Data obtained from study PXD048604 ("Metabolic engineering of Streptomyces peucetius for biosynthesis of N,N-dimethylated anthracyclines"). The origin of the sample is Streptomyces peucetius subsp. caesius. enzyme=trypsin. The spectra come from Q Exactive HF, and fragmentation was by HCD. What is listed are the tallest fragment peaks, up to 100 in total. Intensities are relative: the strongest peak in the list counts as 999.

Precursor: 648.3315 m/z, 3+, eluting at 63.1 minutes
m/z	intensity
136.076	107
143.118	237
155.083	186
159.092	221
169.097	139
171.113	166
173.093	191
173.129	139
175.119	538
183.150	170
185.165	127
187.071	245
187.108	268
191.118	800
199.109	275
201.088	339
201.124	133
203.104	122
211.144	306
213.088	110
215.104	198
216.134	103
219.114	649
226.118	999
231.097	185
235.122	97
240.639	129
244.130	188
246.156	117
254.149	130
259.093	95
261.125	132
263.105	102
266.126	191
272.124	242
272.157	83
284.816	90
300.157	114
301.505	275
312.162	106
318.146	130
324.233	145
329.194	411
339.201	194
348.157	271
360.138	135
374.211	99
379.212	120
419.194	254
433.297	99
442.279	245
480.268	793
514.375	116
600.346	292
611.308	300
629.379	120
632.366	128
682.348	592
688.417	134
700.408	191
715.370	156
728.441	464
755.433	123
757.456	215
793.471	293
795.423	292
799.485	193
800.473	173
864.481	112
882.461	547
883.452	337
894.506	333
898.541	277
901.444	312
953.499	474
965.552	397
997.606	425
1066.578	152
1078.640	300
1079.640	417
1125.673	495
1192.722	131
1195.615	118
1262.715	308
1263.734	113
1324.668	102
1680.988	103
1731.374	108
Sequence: FAEAVTEELASLAMPHAR
Estimated confidence: high, 99%
Lower-ranked matches: none
Calculated monoisotopic mass: 1941.9618 Da
Error: +5.6 ppm
Matched intensity: 31%
Bond coverage: 14 of 17
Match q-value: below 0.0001
Residues the ladder does not order: F1-A2, V5-T6, P15-H16
Fragment ions: 175.119 (y1 +R), 246.156 (y2 +A), 480.268 (y4 +PH), 240.639 (y4^2), 611.308 (y5 +M), 682.348 (y6 +A), 795.423 (y7 +L), 882.461 (y8 +S), 953.499 (y9 +A), 1066.578 (y10 +L), 1195.615 (y11 +E), 1324.668 (y12 +E), 219.114 (b2 +FA), 348.157 (b3 +E), 419.194 (b4 +A), 191.118 (a2), 272.124 (internal-AEA), 300.157 (internal-EAV), 360.138 (internal-TEE)
Likely interfering peptide: VDFAGPYLLAHQDLLIR [z=3] - 215.104 (b2), 514.375 (y4), 757.456 (y6), 965.552 (y8), 1078.640 (y9)